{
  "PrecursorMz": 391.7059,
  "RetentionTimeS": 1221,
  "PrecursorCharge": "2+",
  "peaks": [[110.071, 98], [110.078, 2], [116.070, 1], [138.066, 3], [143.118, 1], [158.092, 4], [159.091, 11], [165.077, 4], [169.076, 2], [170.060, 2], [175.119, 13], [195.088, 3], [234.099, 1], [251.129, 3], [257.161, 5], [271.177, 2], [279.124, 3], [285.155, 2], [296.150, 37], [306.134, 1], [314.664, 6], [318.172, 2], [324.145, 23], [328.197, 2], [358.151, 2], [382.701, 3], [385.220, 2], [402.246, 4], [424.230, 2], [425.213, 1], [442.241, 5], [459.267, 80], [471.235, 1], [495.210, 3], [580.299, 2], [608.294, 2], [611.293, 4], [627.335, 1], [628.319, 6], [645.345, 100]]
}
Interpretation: HWGGGIR
Confidence in the match: 0.99
Alternative assignments: nothing close
Mods: none | Formula: C35H51N13O8 | Calculated monoisotopic mass: 781.3984 Da | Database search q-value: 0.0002 | Order not fixed by the main ion series: none
Fragment matches:
immonium H: 110.07
y1-NH3: 158.09
immonium W: 159.09
y1: 175.12
y2-NH3: 271.18
int. GGGI: 285.16
a2: 296.15
b2-H2O: 306.13
y6-NH3 2+: 314.66
b2: 324.15
y3-NH3: 328.20
int. WGGG: 358.15
parent-H2O 2+: 382.70
y4-NH3: 385.22
y4: 402.25
y5-NH3: 442.24
y5: 459.27
b5: 495.21
a6: 580.30
b6: 608.29
y6-NH3: 628.32
y6: 645.35

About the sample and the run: Organisms in this study: Yarrowia lipolytica and Rhodotorula toruloides. Recorded for this sample: strain: IFO0880; material: cells; method: label-free data-dependent acquisition, Orbitrap Fusion Lumos. The peptides result from digestion with trypsin. Fragmentation = HCD.